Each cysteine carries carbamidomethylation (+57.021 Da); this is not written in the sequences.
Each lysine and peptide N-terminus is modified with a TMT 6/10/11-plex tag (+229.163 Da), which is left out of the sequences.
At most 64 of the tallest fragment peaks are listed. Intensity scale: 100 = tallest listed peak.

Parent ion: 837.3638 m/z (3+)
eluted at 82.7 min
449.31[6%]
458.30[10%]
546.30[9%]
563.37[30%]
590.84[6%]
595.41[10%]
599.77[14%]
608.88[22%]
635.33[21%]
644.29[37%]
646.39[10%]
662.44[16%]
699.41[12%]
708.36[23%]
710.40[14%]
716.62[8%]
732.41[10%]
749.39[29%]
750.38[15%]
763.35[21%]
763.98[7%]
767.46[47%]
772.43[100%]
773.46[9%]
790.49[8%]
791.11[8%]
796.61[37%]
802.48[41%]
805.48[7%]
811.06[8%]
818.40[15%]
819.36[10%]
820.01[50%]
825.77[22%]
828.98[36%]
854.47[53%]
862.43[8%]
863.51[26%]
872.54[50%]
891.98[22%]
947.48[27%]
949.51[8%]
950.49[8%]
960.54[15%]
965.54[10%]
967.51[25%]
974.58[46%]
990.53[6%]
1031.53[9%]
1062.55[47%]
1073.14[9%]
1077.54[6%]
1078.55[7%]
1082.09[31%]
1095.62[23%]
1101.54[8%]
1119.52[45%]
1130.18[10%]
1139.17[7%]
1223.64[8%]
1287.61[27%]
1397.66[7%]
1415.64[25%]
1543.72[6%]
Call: EDGDGDEDGPAQQLSGFNTNQS - 99%
Molecular formula: C98[13C]4H153N28[15N]O45 | Precursor mass error: +0.6 ppm | Intensity explained: 79% | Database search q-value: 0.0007 | Taxon: Homo sapiens | Neutral mass: 2509.070 Da | Cleavage: one end was not made by the enzyme | Order not shown by the fragments: E1-D4, G5-D6, Q21-S22
Assigned peaks: [(449.31, "y4+"), (563.37, "y5+"), (710.40, "y6+"), (767.46, "y7+"), (854.47, "y8+"), (967.51, "y9+"), (1095.62, "y10+"), (1223.64, "y11+"), (646.39, "b4+"), (818.40, "b6+"), (947.48, "b7+"), (1062.55, "b8+"), (1119.52, "b9+"), (608.88, "b10++"), (1287.61, "b11+"), (644.29, "b11++"), (1415.64, "b12+"), (708.36, "b12++"), (1543.72, "b13+"), (772.43, "b13++"), (828.98, "b14++"), (872.54, "b15++"), (974.58, "b17++"), (1031.53, "b18++"), (1082.09, "b19++"), (1139.17, "b20++"), (546.30, "y5-NH3+"), (749.39, "y7-H2O+"), (949.51, "y9-H2O+"), (950.49, "y9-NH3+"), (1077.54, "y10-H2O+"), (1078.55, "y10-NH3+"), (1101.54, "b9-H2O+"), (635.33, "b11-H2O++"), (1397.66, "b12-H2O+"), (699.41, "b12-H2O++"), (820.01, "b14-H2O++"), (863.51, "b15-H2O++"), (891.98, "b16-H2O++"), (965.54, "b17-H2O++"), (1073.14, "b19-H2O++"), (1130.18, "b20-H2O++"), (790.49, "a6+"), (819.36, "b6+ isotope")]

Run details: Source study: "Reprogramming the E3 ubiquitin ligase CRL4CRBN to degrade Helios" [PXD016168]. Species sampled: Homo sapiens. Conditions of this sample: run type: fraction series; strain: Jurkat; material: cells; health: T-cell acute lymphoblastic leukemia cell line; time: 4 hours; tmt channels: vehicle (DMSO) x3, ALV1 1 µM, ALV2 1 µM; fraction: 13. enzyme=trypsin. Run on Orbitrap Fusion Lumos, fragmented with CID. Fragments were measured at unit resolution, so match them within 0.5 m/z.